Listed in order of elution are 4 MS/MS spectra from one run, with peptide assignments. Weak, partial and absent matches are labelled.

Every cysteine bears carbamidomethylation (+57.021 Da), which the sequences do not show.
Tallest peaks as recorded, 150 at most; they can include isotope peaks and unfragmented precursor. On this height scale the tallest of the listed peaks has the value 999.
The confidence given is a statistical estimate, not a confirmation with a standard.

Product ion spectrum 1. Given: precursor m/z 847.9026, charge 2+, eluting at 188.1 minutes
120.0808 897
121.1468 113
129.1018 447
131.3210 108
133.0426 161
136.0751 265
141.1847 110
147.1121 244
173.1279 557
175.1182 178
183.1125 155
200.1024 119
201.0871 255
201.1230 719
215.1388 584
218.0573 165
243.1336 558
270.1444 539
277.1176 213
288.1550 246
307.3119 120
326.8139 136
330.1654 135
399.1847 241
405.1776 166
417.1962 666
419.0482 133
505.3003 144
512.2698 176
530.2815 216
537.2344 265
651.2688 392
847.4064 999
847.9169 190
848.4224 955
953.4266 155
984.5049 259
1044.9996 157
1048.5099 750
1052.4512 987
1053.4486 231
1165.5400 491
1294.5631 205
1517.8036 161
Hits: {"ISSLEIGCALNCTEK": 0.90}
What each peak is:
- y1 +K, 147.1121
- y4 +CTE, 537.2344
- y5 +N, 651.2688
- y9, 1052.4512
- y10 +I, 1165.5400
- y11 +E, 1294.5631
- b2 +IS, 201.1230
- b3 +S, 288.1550
- b5 +LE, 530.2815
- y1-H2O, 129.1018
- b2-H2O, 183.1125
- b3-H2O, 270.1444
- b5-H2O, 512.2698
- a2, 173.1279
- internal LE-CO, 215.1388
- internal GC, 218.0573
- internal LE, 243.1336
- internal SLE, 330.1654
- internal SSLE, 417.1962
- immonium C(cam), 133.0426
- y9 isotope, 1053.4486

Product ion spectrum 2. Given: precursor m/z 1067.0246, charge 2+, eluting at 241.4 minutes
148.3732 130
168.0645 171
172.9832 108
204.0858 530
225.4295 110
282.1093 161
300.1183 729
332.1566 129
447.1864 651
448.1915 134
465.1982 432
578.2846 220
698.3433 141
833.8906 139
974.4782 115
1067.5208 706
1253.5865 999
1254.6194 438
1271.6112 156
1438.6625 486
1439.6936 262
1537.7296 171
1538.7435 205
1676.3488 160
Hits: {"QHLESTAIIENNTSIGYDK": 0.60}
What each peak is:
- y11, 1253.5865
- b14, 1538.7435
- y4-NH3, 465.1982
- y5-NH3, 578.2846

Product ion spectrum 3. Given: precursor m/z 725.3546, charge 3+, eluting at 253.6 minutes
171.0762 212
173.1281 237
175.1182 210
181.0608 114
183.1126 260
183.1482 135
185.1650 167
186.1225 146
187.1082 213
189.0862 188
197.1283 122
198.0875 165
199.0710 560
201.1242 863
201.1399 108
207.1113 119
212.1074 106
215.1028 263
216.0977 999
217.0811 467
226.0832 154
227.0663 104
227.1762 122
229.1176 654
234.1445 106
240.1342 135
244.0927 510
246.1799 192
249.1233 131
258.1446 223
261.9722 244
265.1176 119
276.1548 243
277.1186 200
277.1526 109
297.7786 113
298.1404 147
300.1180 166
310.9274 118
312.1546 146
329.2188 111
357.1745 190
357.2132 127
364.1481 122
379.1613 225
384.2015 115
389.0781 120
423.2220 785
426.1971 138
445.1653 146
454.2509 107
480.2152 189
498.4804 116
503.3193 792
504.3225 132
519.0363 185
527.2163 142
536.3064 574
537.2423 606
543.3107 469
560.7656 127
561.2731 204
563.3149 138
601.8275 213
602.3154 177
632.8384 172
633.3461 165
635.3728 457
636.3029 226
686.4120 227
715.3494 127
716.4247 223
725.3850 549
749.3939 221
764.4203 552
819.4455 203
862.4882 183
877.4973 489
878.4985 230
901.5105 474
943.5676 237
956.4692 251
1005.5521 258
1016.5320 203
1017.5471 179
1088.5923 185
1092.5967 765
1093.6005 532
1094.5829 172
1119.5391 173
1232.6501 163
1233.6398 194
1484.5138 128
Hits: no reliable match

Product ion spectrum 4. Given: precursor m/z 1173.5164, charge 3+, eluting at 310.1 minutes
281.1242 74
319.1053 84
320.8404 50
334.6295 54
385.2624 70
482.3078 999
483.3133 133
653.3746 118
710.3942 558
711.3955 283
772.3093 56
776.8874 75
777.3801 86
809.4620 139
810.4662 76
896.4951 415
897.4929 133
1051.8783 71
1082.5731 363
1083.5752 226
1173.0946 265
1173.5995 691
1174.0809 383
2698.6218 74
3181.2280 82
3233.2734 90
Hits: unidentified

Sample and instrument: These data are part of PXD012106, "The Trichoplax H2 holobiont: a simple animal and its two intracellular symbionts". Origin (species): Trichoplax sp. H2. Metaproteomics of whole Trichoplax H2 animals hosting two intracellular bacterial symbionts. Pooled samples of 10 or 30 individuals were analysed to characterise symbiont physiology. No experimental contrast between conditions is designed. Digested with trypsin. Mass spectrometer: Q Exactive. Fragmentation method: HCD.